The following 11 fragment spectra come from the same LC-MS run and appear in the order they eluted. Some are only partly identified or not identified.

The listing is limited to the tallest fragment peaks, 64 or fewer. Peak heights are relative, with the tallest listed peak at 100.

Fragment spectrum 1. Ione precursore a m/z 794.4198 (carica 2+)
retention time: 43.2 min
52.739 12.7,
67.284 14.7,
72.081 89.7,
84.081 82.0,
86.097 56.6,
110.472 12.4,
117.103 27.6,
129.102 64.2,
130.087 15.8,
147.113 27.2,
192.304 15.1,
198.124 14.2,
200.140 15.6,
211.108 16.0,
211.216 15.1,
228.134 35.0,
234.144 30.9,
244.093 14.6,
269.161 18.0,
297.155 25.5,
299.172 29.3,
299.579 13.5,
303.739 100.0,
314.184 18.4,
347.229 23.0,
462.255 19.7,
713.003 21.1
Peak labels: y1 +K (147.113) | y2 +S (234.144) | y3 +I (347.229) | y4 +D (462.255) | b2 +KA (200.140) | b3 +N (314.184) | y1-H2O (129.102) | y1-NH3 (130.087) | b3-NH3 (297.155) | imm(V) (72.081) | imm(K-NH3) (84.081) | imm(L/I) (86.097)
Proposed sequence: KANPDADLTTVDISK
Probability correct: 90%
Next best: none close
PTMs: none
Error: +6.2 ppm
Bonds covered: 6 of 14
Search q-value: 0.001
Species: Fructobacillus tropaeoli

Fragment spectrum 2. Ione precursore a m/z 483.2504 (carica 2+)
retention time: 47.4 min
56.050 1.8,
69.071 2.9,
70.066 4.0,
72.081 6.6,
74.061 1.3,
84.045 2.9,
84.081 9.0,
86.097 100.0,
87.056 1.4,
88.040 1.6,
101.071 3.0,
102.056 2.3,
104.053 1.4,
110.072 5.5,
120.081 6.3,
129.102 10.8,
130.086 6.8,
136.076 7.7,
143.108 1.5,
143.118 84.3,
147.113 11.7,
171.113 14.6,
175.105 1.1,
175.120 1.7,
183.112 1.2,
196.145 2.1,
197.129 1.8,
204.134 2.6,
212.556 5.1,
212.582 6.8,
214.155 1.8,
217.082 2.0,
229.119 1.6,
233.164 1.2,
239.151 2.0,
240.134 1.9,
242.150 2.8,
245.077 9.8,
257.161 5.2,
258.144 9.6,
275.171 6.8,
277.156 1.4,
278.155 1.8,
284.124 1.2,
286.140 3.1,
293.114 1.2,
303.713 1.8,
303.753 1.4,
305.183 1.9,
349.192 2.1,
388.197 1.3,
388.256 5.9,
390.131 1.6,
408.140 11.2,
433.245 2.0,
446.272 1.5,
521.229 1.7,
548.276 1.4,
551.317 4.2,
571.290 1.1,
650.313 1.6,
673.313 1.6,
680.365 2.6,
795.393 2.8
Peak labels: y1 +K (147.113) | y2 +Q (275.171) | y3 +L (388.256) | y4 +Y (551.317) | y5 +E (680.365) | y6 +D (795.393) | b2 +GL (171.113) | b3 +D (286.140) | y1-H2O (129.102) | y1-NH3 (130.086) | y2-H2O (257.161) | b6-H2O (673.313) | a2 (143.118) | a3 (258.144) | int. LQ-CO (214.155) | int. DE-CO (217.082) | int. LD (229.119) | int. LQ (242.150) | int. DE (245.077) | int. YL (277.156) | int. EY (293.114) | int. DEY-H2O (390.131) | int. DEY (408.140) | imm(E-H2O) (84.045) | imm(K-NH3) (84.081) | imm(L/I) (86.097) | imm(D) (88.040) | imm(Q) (101.071) | imm(E) (102.056) | imm(Y) (136.076)
Proposed sequence: GLDEYLQK
Probability correct: 99%
Next best: none close
PTMs: none
Error: -0.3 ppm
Bonds covered: 6 of 7
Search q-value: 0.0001
Species: Fructobacillus tropaeoli

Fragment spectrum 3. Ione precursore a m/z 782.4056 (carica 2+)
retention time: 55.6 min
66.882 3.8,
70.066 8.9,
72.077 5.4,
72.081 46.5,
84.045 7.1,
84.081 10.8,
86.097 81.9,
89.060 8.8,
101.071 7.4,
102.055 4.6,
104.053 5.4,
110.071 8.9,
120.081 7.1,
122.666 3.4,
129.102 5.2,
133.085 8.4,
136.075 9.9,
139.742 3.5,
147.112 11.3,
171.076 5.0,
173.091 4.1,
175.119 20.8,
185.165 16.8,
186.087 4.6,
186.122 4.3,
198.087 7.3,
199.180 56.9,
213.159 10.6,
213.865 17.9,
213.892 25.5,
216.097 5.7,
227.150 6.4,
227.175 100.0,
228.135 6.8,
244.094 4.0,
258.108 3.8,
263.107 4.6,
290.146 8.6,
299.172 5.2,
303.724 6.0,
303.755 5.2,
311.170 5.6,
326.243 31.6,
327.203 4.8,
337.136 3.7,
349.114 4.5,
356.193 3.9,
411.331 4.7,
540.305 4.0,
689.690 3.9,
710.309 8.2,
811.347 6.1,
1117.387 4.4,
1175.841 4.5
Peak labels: y1 +R (175.119) | y2 +D (290.146) | y6 (710.309) | b2 +LL (227.175) | b3 +V (326.243) | a2 (199.180) | int. LV-CO (185.165) | int. NA (186.087) | int. LV (213.159) | int. LN (228.135) | int. LNA (299.172) | int. VLN (327.203) | imm(V) (72.081) | imm(E-H2O) (84.045) | imm(L/I) (86.097) | imm(E) (102.055) | imm(Y) (136.075)
Proposed sequence: LLVLNAETGAYEDR
Probability correct: 90%
Next best: none close
PTMs: none
Error: +1.7 ppm
Bonds covered: 5 of 13
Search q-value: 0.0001
Species: Fructobacillus tropaeoli

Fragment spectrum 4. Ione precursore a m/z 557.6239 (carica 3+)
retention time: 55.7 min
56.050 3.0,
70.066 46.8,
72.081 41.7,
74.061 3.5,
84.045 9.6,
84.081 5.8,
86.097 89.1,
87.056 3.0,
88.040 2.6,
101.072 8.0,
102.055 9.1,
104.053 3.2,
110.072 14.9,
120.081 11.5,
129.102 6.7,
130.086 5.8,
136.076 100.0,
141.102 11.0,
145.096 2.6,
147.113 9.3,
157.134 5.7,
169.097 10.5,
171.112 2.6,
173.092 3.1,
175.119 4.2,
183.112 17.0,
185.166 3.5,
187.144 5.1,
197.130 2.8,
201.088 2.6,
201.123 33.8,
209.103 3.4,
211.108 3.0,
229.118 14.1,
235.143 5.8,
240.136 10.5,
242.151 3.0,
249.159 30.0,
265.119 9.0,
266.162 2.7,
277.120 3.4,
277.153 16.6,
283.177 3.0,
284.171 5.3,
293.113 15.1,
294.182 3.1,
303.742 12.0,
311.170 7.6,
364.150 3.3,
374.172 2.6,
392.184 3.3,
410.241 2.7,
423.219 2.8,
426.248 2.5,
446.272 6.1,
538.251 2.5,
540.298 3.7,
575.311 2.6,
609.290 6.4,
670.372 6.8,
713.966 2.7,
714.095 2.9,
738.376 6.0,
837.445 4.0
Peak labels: y1 +K (147.113) | y1++ (74.061) | y2 +H (284.171) | y4 +AA (426.248) | y6 +IM (670.372) | y11++ (540.298) | b2 +EV (229.118) | b3 +Y (392.184) | y1-H2O (129.102) | y1-NH3 (130.086) | y2-H2O (266.162) | b2-H2O (211.108) | b3-H2O (374.172) | a1 (102.055) | a2 (201.123) | int. AP-CO (141.102) | int. AP (169.097) | int. AV (171.112) | int. EA-CO (173.092) | int. EA (201.088) | int. AH (209.103) | int. APA (240.136) | int. AAV (242.151) | int. YE-CO (265.119) | int. YE (293.113) | int. APAA (311.170) | int. YEA (364.150) | int. PAAAV (410.241) | imm(P) (70.066) | imm(V) (72.081) | imm(E-H2O) (84.045) | imm(K-NH3) (84.081) | imm(L/I) (86.097) | imm(M) (104.053) | imm(H) (110.072) | imm(Y) (136.076)
Proposed sequence: EVYEAPAAAVIMAAHK
Probability correct: 90%
Next best: none close
PTMs: none
Error: +0.1 ppm
Bonds covered: 7 of 15
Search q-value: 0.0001
Species: Fructobacillus tropaeoli

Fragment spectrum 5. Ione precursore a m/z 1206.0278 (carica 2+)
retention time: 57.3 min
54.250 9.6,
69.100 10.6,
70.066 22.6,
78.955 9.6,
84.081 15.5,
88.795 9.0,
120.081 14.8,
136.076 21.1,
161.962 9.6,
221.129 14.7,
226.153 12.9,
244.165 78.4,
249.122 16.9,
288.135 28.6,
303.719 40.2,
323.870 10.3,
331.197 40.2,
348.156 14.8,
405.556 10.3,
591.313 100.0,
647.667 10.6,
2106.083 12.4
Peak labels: y2 +PK (244.165) | y3 +S (331.197) | y5 +PY (591.313) | b2 +FT (249.122) | y2-H2O (226.153) | b3-H2O (288.135) | a2 (221.129) | int. PYS (348.156) | imm(P) (70.066) | imm(K-NH3) (84.081) | imm(F) (120.081) | imm(Y) (136.076)
Proposed sequence: FTGYGMDQDANQESYLPYSPK
Probability correct: 60%
Next best: none close

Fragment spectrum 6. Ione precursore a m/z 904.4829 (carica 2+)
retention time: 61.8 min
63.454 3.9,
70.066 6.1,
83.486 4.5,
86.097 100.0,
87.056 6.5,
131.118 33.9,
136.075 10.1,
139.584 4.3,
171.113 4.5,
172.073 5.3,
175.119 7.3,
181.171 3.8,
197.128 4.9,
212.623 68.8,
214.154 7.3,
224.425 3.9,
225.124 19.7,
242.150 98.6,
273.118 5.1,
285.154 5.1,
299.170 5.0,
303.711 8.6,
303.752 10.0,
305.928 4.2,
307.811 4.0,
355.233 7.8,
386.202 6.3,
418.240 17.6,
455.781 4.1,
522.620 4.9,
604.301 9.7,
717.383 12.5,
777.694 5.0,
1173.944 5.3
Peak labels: y1 +R (175.119) | y4 +ATA (418.240) | y6 +AD (604.301) | y7 +L (717.383) | b2 +LQ (242.150) | b3 +L (355.233) | b2-NH3 (225.124) | a2 (214.154) | int. LG (171.113) | int. GN (172.073) | int. GNT (273.118) | int. LGN (285.154) | int. QLG (299.170) | int. LGNT (386.202) | imm(L/I) (86.097) | imm(N) (87.056) | imm(Y) (136.075)
Proposed sequence: LQLGNTYTTVLADATAR
Probability correct: 90%
Next best: none close
PTMs: none
Error: +2.0 ppm
Bonds covered: 6 of 16
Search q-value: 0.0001
Species: Fructobacillus tropaeoli

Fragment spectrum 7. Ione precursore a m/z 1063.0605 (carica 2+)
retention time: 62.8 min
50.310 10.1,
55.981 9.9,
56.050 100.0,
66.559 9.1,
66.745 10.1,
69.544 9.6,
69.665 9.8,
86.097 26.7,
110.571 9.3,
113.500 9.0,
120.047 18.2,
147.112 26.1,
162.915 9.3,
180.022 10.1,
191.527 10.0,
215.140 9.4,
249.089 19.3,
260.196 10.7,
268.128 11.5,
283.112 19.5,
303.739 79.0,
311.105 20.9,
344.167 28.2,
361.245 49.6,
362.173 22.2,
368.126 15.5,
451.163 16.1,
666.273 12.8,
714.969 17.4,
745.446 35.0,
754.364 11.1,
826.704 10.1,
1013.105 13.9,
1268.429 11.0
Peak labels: y1 +K (147.112) | y2 +L (260.196) | y3 +T (361.245) | y7 (745.446) | b2 +IT (215.140) | b3 +M(ox) (362.173) | b3-H2O (344.167) | int. M(ox)YG (368.126) | imm(L/I) (86.097)
Proposed sequence: ITM(ox)YGSEVLGAELPSTVTLK
Probability correct: 90%
Next best: none close
PTMs: oxidation on M3
Error: +1.9 ppm
Bonds covered: 6 of 19
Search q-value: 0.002
Species: Fructobacillus tropaeoli

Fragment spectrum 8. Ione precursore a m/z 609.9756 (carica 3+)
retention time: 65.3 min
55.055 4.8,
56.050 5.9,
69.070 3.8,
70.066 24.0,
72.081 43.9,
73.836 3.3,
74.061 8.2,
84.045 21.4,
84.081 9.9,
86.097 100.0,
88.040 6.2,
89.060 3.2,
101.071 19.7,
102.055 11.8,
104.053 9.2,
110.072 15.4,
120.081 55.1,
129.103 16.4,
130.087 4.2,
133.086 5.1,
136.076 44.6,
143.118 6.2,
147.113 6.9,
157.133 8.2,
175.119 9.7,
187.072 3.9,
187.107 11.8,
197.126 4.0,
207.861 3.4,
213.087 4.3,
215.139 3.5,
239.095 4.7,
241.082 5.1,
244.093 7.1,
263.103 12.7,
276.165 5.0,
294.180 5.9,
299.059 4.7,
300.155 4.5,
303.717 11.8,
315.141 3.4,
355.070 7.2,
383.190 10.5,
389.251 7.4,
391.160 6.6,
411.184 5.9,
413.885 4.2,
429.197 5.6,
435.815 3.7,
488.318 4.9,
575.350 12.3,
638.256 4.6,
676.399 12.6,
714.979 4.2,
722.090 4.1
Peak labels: y1 +R (175.119) | y2 +T (276.165) | y3 +L (389.251) | y4 +V (488.318) | y5 +S (575.350) | y6 +T (676.399) | b4 (429.197) | b2-H2O (241.082) | b4-H2O (411.184) | a1 (102.055) | int. EG (187.072) | int. SV (187.107) | int. LT-H2O (197.126) | int. LT (215.139) | int. DQ (244.093) | int. FD (263.103) | int. EGL (300.155) | int. FDQ (391.160) | imm(V) (72.081) | imm(T) (74.061) | imm(E-H2O) (84.045) | imm(L/I) (86.097) | imm(D) (88.040) | imm(Q) (101.071) | imm(F) (120.081) | imm(Y) (136.076)
Proposed sequence: EEGLVFDQAYTSVLTR
Probability correct: 90%
Next best: none close
PTMs: none
Error: -0.0 ppm
Bonds covered: 7 of 15
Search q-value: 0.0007
Species: Fructobacillus tropaeoli

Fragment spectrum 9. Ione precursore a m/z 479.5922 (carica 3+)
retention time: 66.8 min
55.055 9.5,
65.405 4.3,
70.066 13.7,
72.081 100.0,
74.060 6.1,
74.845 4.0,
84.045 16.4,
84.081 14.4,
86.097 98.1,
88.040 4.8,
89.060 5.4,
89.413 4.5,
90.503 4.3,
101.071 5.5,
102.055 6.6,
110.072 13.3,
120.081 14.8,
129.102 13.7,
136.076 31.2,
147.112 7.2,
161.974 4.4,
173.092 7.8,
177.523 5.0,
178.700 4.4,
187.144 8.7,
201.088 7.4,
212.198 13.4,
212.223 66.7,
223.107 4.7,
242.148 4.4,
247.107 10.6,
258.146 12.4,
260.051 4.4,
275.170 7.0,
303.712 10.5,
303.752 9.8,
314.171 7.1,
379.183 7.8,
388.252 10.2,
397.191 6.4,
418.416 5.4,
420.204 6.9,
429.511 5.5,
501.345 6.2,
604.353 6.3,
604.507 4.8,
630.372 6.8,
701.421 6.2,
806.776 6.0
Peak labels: y1 +K (147.112) | y1++ (74.060) | y2 +Q (275.170) | y3 +L (388.252) | y4 +L (501.345) | y5 +E (630.372) | y6 +A (701.421) | y1-H2O (129.102) | y2-NH3 (258.146) | int. AE-CO (173.092) | int. AE (201.088) | int. LQ (242.148) | int. AEL (314.171) | imm(V) (72.081) | imm(E-H2O) (84.045) | imm(K-NH3) (84.081) | imm(L/I) (86.097) | imm(D) (88.040) | imm(Q) (101.071) | imm(E) (102.055) | imm(Y) (136.076)
Proposed sequence: LSYSDAVAELLQK
Probability correct: 99%
Next best: none close
PTMs: none
Error: -0.8 ppm
Bonds covered: 6 of 12
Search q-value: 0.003
Species: Fructobacillus tropaeoli

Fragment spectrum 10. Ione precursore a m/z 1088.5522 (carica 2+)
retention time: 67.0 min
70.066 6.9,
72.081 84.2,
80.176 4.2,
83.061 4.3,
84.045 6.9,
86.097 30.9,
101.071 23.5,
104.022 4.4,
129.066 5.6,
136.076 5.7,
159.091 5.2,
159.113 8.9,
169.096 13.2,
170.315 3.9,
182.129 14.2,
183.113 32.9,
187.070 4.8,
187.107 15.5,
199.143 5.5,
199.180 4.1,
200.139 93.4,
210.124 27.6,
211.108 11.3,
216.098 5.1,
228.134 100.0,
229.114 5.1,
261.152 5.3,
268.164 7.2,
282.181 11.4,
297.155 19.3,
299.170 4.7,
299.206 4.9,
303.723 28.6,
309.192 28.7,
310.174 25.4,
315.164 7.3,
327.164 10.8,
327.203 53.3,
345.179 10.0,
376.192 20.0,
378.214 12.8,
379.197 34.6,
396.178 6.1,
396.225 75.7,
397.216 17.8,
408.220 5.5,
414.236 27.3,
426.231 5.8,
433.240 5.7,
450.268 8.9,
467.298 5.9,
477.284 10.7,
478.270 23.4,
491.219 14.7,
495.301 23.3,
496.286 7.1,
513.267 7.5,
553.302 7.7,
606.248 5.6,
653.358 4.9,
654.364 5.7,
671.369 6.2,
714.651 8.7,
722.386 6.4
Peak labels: y3 +SNR (376.192) | y4 +D (491.219) | y5 +D (606.248) | b2 +QV (228.134) | b3 +V (327.203) | b4 +S (414.236) | b7 +VGT (671.369) | b2-H2O (210.124) | b2-NH3 (211.108) | b3-H2O (309.192) | b3-NH3 (310.174) | b4-H2O (396.225) | b6-NH3 (553.302) | b7-H2O (653.358) | a1 (101.071) | a2 (200.139) | a3 (299.206) | int. VS-CO (159.113) | int. VS-H2O (169.096) | int. VS (187.107) | int. VV (199.143) | int. SVGT (345.179) | imm(P) (70.066) | imm(V) (72.081) | imm(E-H2O) (84.045) | imm(L/I) (86.097)
Proposed sequence: QVVSVGTSVIPFLENDDSNR
Probability correct: 90%
Next best: none close
PTMs: none
Error: +4.2 ppm
Bonds covered: 7 of 19
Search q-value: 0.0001
Species: Fructobacillus tropaeoli

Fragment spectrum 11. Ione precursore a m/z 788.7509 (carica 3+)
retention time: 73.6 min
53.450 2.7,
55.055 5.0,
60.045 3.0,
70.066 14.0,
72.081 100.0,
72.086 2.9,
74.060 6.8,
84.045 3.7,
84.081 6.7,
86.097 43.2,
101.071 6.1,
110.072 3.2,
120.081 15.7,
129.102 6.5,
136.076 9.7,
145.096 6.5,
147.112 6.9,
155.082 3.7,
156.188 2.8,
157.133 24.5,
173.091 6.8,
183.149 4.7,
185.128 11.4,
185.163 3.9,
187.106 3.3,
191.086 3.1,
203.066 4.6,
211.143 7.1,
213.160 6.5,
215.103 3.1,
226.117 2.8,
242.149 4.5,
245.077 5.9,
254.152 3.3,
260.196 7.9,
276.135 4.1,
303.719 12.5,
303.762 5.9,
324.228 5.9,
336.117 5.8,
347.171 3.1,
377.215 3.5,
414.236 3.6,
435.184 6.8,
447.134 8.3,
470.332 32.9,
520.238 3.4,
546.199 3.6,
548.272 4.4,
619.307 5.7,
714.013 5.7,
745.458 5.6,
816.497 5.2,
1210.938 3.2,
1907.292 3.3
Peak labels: y1 +K (147.112) | y1++ (74.060) | y2 +L (260.196) | y4 +PI (470.332) | y6 +FQ (745.458) | y7 +A (816.497) | b2 +AI (185.128) | b3 +G (242.149) | b5 +YD (520.238) | b6 +V (619.307) | y1-H2O (129.102) | a2 (157.133) | int. AT-CO (145.096) | int. AT-H2O (155.082) | int. AT (173.091) | int. PI-CO (183.149) | int. VI-CO (185.163) | int. VS (187.106) | int. SD (203.066) | int. PI (211.143) | int. VI (213.160) | int. DV (215.103) | int. QP (226.117) | int. DE (245.077) | int. FQ (276.135) | int. PIL (324.228) | int. GYD (336.117) | int. AFQ (347.171) | int. GYDV (435.184) | int. SDED (447.134) | imm(S) (60.045) | imm(P) (70.066) | imm(V) (72.081) | imm(E-H2O) (84.045) | imm(K-NH3) (84.081) | imm(L/I) (86.097) | imm(Q) (101.071) | imm(F) (120.081) | imm(Y) (136.076)
Proposed sequence: AIGYDVIVSDEDVATAFQPILK
Probability correct: 90%
Next best: none close
PTMs: none
Error: +2.0 ppm
Bonds covered: 9 of 21
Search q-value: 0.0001
Species: Fructobacillus tropaeoli

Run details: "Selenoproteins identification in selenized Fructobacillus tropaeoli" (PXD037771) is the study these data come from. Species of origin: Fructobacillus tropaeoli. The sample: strain: CRL 2034; material: cell-free extract; medium: MRSf; time: 24 h growth; extract: size-exclusion chromatography selenium peak fraction, trypsin digest. Digested with trypsin. Instrument and fragmentation method: Q Exactive HF, HCD.